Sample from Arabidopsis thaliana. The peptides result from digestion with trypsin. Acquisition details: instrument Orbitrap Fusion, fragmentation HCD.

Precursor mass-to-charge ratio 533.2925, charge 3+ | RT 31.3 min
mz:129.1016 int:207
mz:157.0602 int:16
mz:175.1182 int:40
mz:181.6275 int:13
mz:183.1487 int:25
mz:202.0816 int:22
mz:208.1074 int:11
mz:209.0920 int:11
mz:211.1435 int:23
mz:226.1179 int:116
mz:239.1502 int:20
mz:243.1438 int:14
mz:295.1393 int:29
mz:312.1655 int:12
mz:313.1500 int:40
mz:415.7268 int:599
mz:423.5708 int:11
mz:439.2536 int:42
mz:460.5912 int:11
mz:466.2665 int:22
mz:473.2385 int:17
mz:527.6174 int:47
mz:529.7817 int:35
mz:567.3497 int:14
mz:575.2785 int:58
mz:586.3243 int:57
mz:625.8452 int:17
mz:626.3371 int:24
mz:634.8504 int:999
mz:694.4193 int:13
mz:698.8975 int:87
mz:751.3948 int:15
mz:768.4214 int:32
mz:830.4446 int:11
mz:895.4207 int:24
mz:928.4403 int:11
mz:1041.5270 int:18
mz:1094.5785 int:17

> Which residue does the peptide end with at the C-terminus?
Arginine (R).

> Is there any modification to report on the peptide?
None to report.

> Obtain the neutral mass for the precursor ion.
Taking the proton mass 1.00728 off the m/z and then multiplying by 3 gives 1596.856 Da.

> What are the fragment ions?
175.1182 y1, 575.2785 y5, 830.4446 y7, 415.7268 y7^2, 473.2385 y8^2, 529.7817 y9^2, 586.3243 y10^2, 634.8504 y11^2, 423.5708 y11^3, 698.8975 y12^2, 466.2665 y12^3, 202.0816 b2, 768.4214 b7, 928.4403 y8-NH3, 1041.5270 y9-NH3, 625.8452 y11-H2O^2, 626.3371 y11-NH3^2, 312.1655 b3-H2O, 313.1500 b3-NH3, 751.3948 b7-NH3, 527.6174 parent-NH3^3, 183.1487 internal PL-CO, 211.1435 internal PL, 243.1438 internal NK, 439.2536 internal PLLD, 694.4193 internal PLLDVR

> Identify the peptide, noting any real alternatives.
SNKPLLDVRPSSER
Match probability: 0.99